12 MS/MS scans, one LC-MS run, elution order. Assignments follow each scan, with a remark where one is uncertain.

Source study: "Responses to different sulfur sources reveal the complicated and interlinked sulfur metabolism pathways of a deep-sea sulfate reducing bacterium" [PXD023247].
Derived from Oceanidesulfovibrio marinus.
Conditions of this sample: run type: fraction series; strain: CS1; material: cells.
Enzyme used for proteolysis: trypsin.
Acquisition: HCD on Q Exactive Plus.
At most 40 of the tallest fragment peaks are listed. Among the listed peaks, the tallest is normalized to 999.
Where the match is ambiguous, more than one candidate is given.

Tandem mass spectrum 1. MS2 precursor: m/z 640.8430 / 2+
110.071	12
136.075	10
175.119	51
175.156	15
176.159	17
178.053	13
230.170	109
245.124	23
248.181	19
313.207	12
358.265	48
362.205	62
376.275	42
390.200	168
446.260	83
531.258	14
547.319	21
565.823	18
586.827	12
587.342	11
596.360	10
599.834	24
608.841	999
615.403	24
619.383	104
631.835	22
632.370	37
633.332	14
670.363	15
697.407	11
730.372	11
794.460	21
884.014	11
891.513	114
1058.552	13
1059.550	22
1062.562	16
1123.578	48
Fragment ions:
175.119	y1
230.170	intact tag
245.124	y2-NH3
547.319	y5
608.841	parent-CH4SO^2
631.835	parent-H2O^2
670.363	b4-CH4SO
Peptide candidates:
* [TMT6plex]-M[Oxidation]VEELTASR: 0.40
* anything else: 0.60

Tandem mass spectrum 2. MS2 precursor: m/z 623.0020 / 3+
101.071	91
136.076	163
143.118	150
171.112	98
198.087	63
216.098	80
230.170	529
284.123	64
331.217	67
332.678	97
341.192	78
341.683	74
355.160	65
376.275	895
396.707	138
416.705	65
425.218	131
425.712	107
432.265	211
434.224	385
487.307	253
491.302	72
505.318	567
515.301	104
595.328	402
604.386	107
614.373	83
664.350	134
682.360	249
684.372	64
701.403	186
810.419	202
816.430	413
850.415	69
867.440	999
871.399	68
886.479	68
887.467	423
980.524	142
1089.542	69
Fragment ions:
101.071	imm(Q)
136.076	imm(Y)
143.118	GL-CO internal
171.112	GL internal
198.087	SQ-H2O internal
216.098	SQ internal
230.170	intact tag
331.217	b1
376.275	y1
432.265	b2
487.307	y2-H2O
505.318	y2
595.328	b3
604.386	y3
664.350	b4-H2O
682.360	b4
684.372	y4-NH3
701.403	y4
810.419	b5
816.430	y5
850.415	b6-NH3
867.440	b6
887.467	y6
980.524	b7
Peptide candidates:
* [TMT6plex]-TTYSQGLADN[Ammonia-loss]VEK[TMT6plex]: 0.75
* anything else: 0.25

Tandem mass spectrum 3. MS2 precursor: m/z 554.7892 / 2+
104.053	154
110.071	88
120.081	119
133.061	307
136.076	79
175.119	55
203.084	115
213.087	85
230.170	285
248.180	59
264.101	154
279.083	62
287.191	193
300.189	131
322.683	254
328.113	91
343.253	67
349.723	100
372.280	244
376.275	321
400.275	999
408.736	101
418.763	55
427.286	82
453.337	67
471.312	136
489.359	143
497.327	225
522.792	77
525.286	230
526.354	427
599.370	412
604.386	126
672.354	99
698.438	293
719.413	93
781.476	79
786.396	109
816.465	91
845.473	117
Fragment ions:
104.053	imm(M)
133.061	y1
230.170	intact tag
264.101	y2
343.253	b1
471.312	b2
599.370	b3
698.438	b4
781.476	b5-CH4SO
845.473	b5
Peptide candidates:
* [TMT6plex]-LQQVM[Oxidation]MN: 0.99
Bond coverage: 6 of 6 | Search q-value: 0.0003

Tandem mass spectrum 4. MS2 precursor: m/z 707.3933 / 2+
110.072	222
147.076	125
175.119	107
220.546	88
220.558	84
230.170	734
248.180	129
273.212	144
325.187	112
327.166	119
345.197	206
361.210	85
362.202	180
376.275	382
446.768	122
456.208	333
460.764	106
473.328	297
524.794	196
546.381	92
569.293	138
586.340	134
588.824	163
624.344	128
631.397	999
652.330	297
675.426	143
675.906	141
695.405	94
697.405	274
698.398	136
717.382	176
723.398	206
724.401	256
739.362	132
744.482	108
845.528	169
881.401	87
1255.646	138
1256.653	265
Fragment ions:
230.170	intact tag
361.210	b1
376.275	y1
546.381	y3
697.405	y4
717.382	b4
Peptide candidates:
* [TMT6plex]-MIQDEGLK[TMT6plex] + a sodium ion in place of a proton (+21.982 Da) (site open): 0.40
* anything else: 0.60

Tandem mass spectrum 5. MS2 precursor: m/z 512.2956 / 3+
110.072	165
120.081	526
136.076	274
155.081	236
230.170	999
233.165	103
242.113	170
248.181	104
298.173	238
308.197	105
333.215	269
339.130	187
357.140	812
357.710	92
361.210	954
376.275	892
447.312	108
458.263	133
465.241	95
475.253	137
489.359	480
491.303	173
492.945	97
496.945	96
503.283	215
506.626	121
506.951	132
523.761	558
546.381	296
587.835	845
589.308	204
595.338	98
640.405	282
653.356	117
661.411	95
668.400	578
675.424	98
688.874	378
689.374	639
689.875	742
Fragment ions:
230.170	intact tag
242.113	PGS internal
308.197	PPL internal
333.215	a1
361.210	b1
376.275	y1
458.263	b2
489.359	y2
587.835	y9^2
640.405	a4
668.400	b4
Peptide candidates:
* [TMT6plex]-MPPLPGSDLK[TMT6plex] with a sodium ion in place of a proton (+21.982 Da) (unlocalised): 0.90

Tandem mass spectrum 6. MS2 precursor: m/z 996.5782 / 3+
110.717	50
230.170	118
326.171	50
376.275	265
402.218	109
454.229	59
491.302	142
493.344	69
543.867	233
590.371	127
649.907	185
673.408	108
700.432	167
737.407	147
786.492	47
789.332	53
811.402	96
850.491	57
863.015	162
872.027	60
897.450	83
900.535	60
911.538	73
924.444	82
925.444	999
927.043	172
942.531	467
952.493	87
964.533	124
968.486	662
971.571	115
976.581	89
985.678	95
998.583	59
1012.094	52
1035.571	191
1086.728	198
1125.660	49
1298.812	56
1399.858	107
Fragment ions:
230.170	intact tag
326.171	PLD internal
376.275	y1
454.229	PLDQ internal
491.302	y2
493.344	b5^2
543.867	b6^2
590.371	y3
649.907	b8^2
673.408	y4-CH4SO
700.432	b9^2
737.407	y4
786.492	y5-CH4SO
850.491	y5
863.015	b12^2
900.535	y6-CH4SO
927.043	b13^2
964.533	y6
971.571	y7-CH4SO
976.581	b14^2
985.678	b5
1012.094	b15^2
1035.571	y7
1086.728	b6
1125.660	b17^2
1298.812	b8
1399.858	b9
Peptide candidates:
* [TMT6plex]-K[TMT6plex]VVTVTPDTPLDQVANLM[Oxidation]VDK[TMT6plex] as its M+1 isotope: 0.99
Bond coverage: 13 of 20 | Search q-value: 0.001

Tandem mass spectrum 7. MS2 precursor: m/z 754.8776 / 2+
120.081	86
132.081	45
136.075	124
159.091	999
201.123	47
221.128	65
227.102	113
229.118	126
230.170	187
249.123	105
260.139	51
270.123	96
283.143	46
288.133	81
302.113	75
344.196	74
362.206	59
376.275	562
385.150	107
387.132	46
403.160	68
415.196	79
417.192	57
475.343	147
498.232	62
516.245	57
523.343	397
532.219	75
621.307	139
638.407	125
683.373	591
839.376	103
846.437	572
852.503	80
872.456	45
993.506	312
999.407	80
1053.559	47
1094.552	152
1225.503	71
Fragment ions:
120.081	imm(F)
136.075	imm(Y)
159.091	imm(W)
201.123	a2
221.128	TF-CO internal
229.118	b2
230.170	intact tag
249.123	TF internal
260.139	WT-CO internal
270.123	WT-H2O internal
288.133	WT internal
302.113	DW internal
376.275	y1
385.150	DWT-H2O internal
403.160	DWT internal
415.196	b3
498.232	b4-H2O
516.245	b4
523.343	y2
683.373	y3
846.437	y4
993.506	y5
1094.552	y6
Peptide candidates:
* IDWTFYC[Carbamidomethyl]FK[TMT6plex]: 0.99
Bond coverage: 7 of 8 | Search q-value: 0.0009

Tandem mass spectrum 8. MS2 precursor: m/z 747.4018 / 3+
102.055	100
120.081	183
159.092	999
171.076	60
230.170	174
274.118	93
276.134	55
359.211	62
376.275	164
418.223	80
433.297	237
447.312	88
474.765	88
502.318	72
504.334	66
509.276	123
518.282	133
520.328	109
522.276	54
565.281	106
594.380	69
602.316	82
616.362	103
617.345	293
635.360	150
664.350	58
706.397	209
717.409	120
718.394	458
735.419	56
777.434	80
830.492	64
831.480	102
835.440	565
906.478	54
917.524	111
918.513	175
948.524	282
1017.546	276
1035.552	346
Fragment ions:
102.055	imm(E)
159.092	imm(W)
230.170	intact tag
274.118	SW internal
359.211	b1
376.275	y1
433.297	y2
502.318	y3-H2O
520.328	y3
522.276	b2
617.345	y4
635.360	b3
706.397	b4
718.394	y5
831.480	y6
835.440	b5
918.513	y7
948.524	b6
1017.546	b7-H2O
1035.552	b7
Peptide candidates:
* [TMT6plex]-EYLAEISWTSLTN[Ammonia-loss]SGK[TMT6plex]: 0.75
* anything else: 0.25

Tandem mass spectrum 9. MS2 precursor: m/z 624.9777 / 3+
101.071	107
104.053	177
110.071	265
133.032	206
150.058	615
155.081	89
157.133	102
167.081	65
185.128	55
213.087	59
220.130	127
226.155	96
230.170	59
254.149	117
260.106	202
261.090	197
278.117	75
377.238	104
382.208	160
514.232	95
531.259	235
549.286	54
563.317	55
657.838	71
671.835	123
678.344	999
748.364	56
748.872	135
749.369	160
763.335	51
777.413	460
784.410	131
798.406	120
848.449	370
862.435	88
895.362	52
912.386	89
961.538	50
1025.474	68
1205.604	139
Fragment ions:
101.071	imm(Q)
104.053	imm(M)
110.071	imm(H)
150.058	y1
155.081	PG internal
157.133	AL-CO internal
185.128	AL internal
230.170	intact tag
254.149	PGV internal
260.106	y2-H2O
261.090	y2-NH3
278.117	y2
377.238	b1
382.208	PGVQ internal
514.232	y5-NH3
531.259	y5
563.317	b2
671.835	b9^2
678.344	b3
748.872	b11^2
749.369	b11^2 M+1
777.413	b4
798.406	b12^2
848.449	b5
862.435	b13^2
895.362	y8-NH3
912.386	y8
961.538	b6
1025.474	y9
1205.604	b8
Peptide candidates:
* [TMT6plex]-FWDVALEDHPGVQM: 0.99
Bond coverage: 11 of 13 | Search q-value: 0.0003

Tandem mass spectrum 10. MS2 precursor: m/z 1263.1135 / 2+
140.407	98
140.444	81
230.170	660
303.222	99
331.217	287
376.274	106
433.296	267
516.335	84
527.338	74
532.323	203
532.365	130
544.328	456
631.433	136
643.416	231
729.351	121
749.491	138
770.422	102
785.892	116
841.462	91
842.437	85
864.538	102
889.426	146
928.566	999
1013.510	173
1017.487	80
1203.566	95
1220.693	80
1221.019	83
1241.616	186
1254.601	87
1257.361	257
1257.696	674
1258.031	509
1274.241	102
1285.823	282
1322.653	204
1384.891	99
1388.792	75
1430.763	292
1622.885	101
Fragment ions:
230.170	intact tag
303.222	a1
331.217	b1
527.338	b3
532.323	y4
889.426	b6
1017.487	b7
1203.566	b8
1254.601	parent-NH3^2
1322.653	y11
Peptide candidates:
* [TMT6plex]-TPVC[Carbamidomethyl]SDQWPGYC[Carbamidomethyl]LAEPLFR: 0.90
Bond coverage: 6 of 18 | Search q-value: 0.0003

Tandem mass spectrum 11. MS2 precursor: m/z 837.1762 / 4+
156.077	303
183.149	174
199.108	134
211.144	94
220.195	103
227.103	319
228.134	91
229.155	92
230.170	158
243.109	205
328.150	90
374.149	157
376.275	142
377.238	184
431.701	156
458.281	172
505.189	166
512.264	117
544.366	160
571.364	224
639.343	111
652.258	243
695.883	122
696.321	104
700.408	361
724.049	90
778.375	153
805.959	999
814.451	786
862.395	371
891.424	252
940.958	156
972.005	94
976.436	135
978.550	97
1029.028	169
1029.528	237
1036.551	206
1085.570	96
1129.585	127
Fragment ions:
156.077	y1
183.149	PI-CO internal
199.108	PE-CO internal
211.144	PI internal
227.103	PE internal
228.134	NI internal
230.170	intact tag
243.109	y2
328.150	PET internal
374.149	y3
431.701	y7^2
458.281	b2
505.189	y4
571.364	b3
652.258	y5
700.408	b4
814.451	b5
862.395	y7
972.005	b13^2
976.436	y8
1029.028	b14^2
1029.528	b14^2 M+1
1085.570	b15^2
Peptide candidates:
* [TMT6plex]-DILENPETGEK[TMT6plex]EENISLNPIFMMSH: 0.99
Bond coverage: 14 of 24 | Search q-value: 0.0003

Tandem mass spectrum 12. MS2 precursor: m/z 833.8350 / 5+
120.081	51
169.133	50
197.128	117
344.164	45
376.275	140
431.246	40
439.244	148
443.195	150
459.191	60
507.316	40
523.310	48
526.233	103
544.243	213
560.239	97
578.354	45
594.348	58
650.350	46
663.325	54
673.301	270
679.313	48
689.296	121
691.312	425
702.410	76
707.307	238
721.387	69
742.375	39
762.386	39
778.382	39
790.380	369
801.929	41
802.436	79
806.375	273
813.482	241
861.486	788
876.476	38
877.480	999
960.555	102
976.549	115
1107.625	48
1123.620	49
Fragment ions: none
Peptide candidates: unknown